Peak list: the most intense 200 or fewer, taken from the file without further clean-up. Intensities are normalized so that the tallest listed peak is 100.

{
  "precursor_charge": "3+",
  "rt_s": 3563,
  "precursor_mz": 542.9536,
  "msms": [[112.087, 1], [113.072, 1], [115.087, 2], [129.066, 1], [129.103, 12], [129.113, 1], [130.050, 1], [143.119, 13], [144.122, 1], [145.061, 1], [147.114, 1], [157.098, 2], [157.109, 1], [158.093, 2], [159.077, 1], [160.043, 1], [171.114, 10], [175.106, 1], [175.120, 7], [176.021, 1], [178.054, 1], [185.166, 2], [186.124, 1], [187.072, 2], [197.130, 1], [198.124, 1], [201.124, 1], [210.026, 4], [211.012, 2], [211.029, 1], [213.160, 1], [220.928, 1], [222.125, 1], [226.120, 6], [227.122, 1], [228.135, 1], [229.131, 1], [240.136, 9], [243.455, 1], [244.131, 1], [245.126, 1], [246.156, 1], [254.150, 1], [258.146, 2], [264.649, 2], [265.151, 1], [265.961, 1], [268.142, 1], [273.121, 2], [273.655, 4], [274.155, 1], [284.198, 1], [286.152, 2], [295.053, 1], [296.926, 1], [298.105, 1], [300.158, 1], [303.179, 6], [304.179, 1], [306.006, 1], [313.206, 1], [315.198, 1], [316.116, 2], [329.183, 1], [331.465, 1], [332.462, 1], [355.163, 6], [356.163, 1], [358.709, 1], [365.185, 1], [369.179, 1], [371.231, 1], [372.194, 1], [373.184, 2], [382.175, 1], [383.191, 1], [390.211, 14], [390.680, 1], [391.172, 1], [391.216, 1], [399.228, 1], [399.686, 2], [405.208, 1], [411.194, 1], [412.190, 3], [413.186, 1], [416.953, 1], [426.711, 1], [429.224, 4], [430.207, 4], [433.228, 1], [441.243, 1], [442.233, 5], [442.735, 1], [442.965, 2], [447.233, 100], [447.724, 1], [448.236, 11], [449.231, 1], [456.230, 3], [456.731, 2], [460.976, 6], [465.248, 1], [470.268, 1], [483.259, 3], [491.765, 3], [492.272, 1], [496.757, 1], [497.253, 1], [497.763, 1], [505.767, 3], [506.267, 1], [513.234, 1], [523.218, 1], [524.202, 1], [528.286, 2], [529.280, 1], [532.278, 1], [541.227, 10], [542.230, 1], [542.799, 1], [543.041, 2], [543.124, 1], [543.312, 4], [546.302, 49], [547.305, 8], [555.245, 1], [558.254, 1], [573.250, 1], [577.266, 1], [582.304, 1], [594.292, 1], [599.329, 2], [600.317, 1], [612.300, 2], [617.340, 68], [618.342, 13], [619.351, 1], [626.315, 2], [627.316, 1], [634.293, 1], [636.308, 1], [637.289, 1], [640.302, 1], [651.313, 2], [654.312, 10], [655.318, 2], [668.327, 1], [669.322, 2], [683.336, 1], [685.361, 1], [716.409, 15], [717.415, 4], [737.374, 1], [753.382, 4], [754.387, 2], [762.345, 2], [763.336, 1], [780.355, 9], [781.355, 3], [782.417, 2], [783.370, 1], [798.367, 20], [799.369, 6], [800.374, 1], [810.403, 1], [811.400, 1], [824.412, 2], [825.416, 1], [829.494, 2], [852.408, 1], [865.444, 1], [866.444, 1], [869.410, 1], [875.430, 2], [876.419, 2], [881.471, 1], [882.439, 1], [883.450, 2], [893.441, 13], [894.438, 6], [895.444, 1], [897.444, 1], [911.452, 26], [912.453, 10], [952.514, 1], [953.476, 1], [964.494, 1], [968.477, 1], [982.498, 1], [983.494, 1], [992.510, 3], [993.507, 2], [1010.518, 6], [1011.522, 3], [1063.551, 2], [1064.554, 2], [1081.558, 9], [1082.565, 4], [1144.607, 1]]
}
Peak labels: 112.087 R-NH3 immonium, 129.066 int GA, 129.103 int VG-CO, 129.113 R immonium, 143.119 int VA-CO, 144.122 int VA-CO 13C, 145.061 int GS, 157.098 int VG, 157.109 y_1-H2O, 158.093 y_1-NH3, 159.077 int EG-CO, 171.114 int VA, 175.120 y_1, 185.166 int IV-CO, 187.072 int EG, 198.124 int PQ-CO, 213.160 int IV, 226.120 int PQ, 227.122 int PQ 13C, 228.135 int AVG, 229.131 y_2-NH3, 240.136 b_2-H2O, 244.131 int VGS, 246.156 y_2, 258.146 b_2, 264.649 y_6-H2O++, 265.151 y_6-H2O++ 13C, 273.121 int GSGA, 273.655 y_6++, 274.155 y_6++ 13C, 284.198 int IVA, 286.152 y_3-NH3, 298.105 int EGE-H2O, 300.158 int GEI, 303.179 y_3, 316.116 int EGE, 355.163 int PQE, 356.163 int PQE 13C, 358.709 y_8++, 373.184 y_4-NH3, 390.211 y_4, 390.680 b_7-H2O++, 391.172 b_7-NH3++, 391.216 y_4 13C, 399.228 int GEIV, 399.686 b_7++, 429.224 y_5-H2O, 430.207 y_5-NH3, 447.233 y_5, 448.236 y_5 13C, 456.230 b_8++, 456.731 b_8++ 13C, 465.248 b_4-H2O, 483.259 b_4, 496.757 b_9-H2O++, 505.767 b_9++, 506.267 b_9++ 13C, 529.280 y_6-NH3, 532.278 b_10-H2O++, 541.227 int PQEGE, 542.230 int PQEGE 13C, 546.302 y_6, 547.305 y_6 13C, 582.304 b_11-NH3++, 594.292 b_5-H2O, 599.329 y_7-H2O, 600.317 y_7-NH3, 612.300 b_5, 617.340 y_7, 618.342 y_7 13C, 619.351 y_7 13C2, 651.313 b_6-H2O, 654.312 int PQEGEI, 655.318 int PQEGEI 13C, 669.322 b_6, 685.361 y_14++, 716.409 y_8, 717.415 y_8 13C, 780.355 b_7-H2O, 781.355 b_7-H2O 13C, 798.367 b_7, 799.369 b_7 13C, 800.374 b_7 13C2, 829.494 y_9, 883.450 a_8, 893.441 b_8-H2O, 894.438 b_8-H2O 13C, 895.444 b_8-H2O 13C2, 911.452 b_8, 912.453 b_8 13C, 992.510 b_9-H2O, 993.507 b_9-H2O 13C, 1010.518 b_9, 1011.522 b_9 13C, 1063.551 b_10-H2O, 1064.554 b_10-H2O 13C, 1081.558 b_10, 1082.565 b_10 13C, 1144.607 y_12
Candidate: EKPQEGEIVAVGSGAR
Estimated confidence: 0.99
Modifications: none
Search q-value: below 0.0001
Measured neutral mass: 1625.839 Da

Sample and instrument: Digestion was done with trypsin. Spectra were acquired on Q Exactive.